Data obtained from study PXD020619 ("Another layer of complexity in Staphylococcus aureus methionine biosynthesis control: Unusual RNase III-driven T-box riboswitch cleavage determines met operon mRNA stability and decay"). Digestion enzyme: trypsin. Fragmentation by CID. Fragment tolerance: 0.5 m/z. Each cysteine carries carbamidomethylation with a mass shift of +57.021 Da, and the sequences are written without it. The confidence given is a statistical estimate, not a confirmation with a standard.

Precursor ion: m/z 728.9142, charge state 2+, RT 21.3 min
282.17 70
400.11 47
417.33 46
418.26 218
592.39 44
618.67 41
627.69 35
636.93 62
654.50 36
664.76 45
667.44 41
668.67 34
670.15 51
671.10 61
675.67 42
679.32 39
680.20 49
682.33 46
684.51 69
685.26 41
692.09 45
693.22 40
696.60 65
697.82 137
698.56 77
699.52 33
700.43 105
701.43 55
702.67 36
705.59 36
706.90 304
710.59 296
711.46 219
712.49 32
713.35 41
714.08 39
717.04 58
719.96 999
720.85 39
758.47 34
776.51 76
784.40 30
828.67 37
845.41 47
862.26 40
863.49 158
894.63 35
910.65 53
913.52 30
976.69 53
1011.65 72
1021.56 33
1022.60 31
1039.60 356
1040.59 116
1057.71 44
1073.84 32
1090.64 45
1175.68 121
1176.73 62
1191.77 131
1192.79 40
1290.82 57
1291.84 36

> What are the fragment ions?
y2 +PR[+10.0083] 282.17 | y3 +K[+8.0142] 418.26 | y7 776.51 | y8 +S 863.49 | y9 +L 976.69 | y10 +N 1090.64 | y11 +T 1191.77 | b9 910.65 | b10 +E 1039.60 | b11 +K[+8.0142] 1175.68 | y7-H2O 758.47 | y8-H2O 845.41 | b10-H2O 1021.56 | precursor-H2O++ 719.96 | b10 M+1 1040.59 | b11 M+1 1176.73 | y11 M+1 1192.79

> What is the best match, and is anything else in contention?
VR[+10.0083]TNLSGTAEK[+8.0142]PR[+10.0083]
Chance of being right: 0.99

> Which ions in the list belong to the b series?
b9, b10 and b11.

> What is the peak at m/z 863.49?
The identity of the m/z 863.49 peak is y8: the last 8 residues (SGTAEKPR), charge 1+.

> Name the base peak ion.
m/z 719.96 corresponds to precursor-H2O++, i.e. the whole peptide after loss of water.

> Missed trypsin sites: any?
No, none.